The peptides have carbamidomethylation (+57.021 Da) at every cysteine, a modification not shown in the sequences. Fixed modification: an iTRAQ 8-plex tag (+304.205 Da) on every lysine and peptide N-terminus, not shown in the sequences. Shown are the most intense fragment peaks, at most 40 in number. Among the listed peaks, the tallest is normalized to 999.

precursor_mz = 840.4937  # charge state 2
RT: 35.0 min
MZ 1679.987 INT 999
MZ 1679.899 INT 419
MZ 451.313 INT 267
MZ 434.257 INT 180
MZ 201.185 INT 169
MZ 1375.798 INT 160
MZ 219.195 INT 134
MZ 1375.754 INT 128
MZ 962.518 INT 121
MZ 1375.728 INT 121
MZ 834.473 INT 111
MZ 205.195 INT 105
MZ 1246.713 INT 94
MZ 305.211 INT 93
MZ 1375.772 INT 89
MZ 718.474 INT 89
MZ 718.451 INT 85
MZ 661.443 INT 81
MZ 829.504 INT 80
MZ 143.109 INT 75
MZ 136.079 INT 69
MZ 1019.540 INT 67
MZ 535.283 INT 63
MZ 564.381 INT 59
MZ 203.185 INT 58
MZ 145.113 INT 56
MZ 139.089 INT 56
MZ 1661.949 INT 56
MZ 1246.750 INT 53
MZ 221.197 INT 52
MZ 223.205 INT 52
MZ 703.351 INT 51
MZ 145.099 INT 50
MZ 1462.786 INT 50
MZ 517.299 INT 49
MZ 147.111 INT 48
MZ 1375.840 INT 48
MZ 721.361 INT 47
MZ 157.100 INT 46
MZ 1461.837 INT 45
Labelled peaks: 451.313 -> y1; 661.443 -> y3; 718.474 -> y4; 1246.750 -> y8; 434.257 -> b1; 834.473 -> b4; 962.518 -> b5; 1019.540 -> b6; 829.504 -> y5-NH3; 517.299 -> b2-H2O; 1679.987 -> p; 305.211 -> whole tag
Peptide: ETWLQGPLK (confidence 99%)
Modifications: only the fixed ones
Elemental formula: C64[13C]14H126N18[15N]2O20
Calculated monoisotopic mass: 1678.9868 Da
Precursor mass error: -8.3 ppm
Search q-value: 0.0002
Protein match: glutathione transferase (GSTP1, A0ABI7Z468)
Residues: 265-273
Species: Felis catus
Residues the ladder does not order: T2-L4, P7-L8

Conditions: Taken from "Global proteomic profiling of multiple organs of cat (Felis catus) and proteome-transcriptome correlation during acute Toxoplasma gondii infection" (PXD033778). Species sampled: Felis catus. Experimental condition: time: 7 days post-infection. Protease for the digest: trypsin. Instrument = TripleTOF 5600.